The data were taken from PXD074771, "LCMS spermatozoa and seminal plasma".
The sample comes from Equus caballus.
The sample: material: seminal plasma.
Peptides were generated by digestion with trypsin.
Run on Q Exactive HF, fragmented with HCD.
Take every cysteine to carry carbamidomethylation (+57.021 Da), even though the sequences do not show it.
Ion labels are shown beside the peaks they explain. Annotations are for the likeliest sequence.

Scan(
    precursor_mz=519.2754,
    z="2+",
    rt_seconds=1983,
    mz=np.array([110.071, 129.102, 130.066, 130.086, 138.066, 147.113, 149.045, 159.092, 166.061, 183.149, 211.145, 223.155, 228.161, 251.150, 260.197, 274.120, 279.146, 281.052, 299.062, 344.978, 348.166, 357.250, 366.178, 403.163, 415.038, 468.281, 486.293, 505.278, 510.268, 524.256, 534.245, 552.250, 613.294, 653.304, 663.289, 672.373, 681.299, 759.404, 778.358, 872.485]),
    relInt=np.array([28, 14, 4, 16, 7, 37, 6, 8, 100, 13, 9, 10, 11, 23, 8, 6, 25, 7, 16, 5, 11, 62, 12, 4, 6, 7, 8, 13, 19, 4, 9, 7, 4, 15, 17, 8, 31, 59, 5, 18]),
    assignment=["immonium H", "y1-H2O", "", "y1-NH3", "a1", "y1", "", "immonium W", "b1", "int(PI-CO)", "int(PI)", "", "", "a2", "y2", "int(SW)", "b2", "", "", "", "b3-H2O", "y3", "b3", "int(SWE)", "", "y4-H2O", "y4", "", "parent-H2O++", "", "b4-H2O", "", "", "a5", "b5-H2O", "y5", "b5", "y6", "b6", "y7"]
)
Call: [+27.9949]-HISWEPIK
Confidence: 90%
Lower-ranked matches: none found
Chemical formula: C49H72N12O13 | Calculated mass: 1036.5342 Da | Matched intensity: 86% | Backbone bonds with an ion: 7 of 7 | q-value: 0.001 | Observed mass: 1036.536 Da | Residues whose order the peaks leave open: none